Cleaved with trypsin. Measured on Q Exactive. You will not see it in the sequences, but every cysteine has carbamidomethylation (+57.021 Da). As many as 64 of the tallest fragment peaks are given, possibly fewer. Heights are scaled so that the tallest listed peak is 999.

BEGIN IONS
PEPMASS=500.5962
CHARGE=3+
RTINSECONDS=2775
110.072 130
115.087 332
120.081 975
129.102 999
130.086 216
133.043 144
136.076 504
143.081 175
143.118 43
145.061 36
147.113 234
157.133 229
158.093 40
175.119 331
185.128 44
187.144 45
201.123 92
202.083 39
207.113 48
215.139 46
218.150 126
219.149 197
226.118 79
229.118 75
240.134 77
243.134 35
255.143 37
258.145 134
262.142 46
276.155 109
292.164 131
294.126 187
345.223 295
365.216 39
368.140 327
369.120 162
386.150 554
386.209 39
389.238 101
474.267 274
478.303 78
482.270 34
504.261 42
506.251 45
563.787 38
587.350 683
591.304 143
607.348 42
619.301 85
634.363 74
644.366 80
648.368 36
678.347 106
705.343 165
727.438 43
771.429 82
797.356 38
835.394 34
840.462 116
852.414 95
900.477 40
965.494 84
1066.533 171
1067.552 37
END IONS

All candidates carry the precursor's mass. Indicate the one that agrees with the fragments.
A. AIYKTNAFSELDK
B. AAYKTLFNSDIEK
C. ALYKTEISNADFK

Final answer: B, AAYKTLFNSDIEK. Matched b and y ions stand at 5 for A, 11 for B and 2 for C.

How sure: almost certain
Assignments: y1-H2O+ 129.102, imm. F 120.081, imm. Y 136.076, a2+ 115.087, y1+ 147.113, y1-NH3+ 130.086, b2+ 143.081, y9+ 1066.533, y6+ 705.343, y5+ 591.304, y2-H2O+ 258.145, y2+ 276.155, y3+ 389.238, y7+ 852.414, y8+ 965.494, y4+ 504.261, b6+ 648.368, y7-NH3+ 835.394